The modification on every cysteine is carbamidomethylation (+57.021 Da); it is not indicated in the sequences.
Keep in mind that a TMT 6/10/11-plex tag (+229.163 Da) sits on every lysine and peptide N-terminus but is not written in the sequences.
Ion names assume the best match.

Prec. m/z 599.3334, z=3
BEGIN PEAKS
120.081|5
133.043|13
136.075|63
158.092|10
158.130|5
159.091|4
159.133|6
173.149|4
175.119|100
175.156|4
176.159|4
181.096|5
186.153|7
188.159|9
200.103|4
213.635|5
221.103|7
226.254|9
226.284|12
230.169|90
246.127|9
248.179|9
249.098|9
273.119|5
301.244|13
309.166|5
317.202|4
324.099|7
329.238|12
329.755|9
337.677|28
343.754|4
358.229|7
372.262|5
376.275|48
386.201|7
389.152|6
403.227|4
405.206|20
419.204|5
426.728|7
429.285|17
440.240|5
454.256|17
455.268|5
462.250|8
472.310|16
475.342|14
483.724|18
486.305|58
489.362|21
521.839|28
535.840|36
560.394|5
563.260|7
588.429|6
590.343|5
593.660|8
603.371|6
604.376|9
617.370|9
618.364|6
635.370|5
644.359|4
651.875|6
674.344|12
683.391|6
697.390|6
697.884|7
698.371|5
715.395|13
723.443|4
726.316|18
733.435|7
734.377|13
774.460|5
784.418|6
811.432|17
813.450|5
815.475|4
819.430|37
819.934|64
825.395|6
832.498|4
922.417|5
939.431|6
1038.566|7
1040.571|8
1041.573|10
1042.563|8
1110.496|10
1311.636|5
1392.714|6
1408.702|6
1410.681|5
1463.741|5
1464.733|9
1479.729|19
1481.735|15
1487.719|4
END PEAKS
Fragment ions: 175.119 = y1 +R, 403.227 = y3 +LD, 563.260 = y4 +C, 726.316 = y5 +Y, 825.395 = y6 +V, 939.431 = y7 +N, 1110.496 = y9 +GN, 734.377 = y10 2+ +K, 329.238 = b1 +V, 343.754 = b2 2+ +K, 372.262 = b3 2+ +G, 429.285 = b4 2+ +N, 486.305 = b5 2+ +N, 535.840 = b6 2+ +V, 617.370 = b7 2+ +Y, 697.390 = b8 2+ +C, 811.432 = b10 2+ +LD, 158.092 = y1-NH3, 273.119 = y2-NH3, 386.201 = y3-NH3, 922.417 = y7-NH3, 301.244 = a1, 593.660 = prec-NH3 3+, 133.043 = imm C(cam), 136.075 = imm Y, 230.169 = intact tag
First choice: VKGNNVYCLDR, near certain, 99%
Chemical formula: C72[13C]8H132N20[15N]2O22S
Monoisotopic mass: 1794.9816 Da
Explained intensity: 43%
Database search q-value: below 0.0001
Protein match: Coatomer subunit alpha (COPA, P53621)
Protein's organism: Homo sapiens
Measured neutral mass: 1794.978 Da
Stretches of unproven order: L9-D10

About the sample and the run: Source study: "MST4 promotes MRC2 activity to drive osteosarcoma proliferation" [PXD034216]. The sample was sourced from Homo sapiens. Conditions of this sample: strain: SaOS-2; material: osteosarcoma cells; tmt mix: MST4 overexpression and empty vector control, three replicates each. Cleaved with trypsin. These are HCD spectra acquired on Orbitrap Fusion.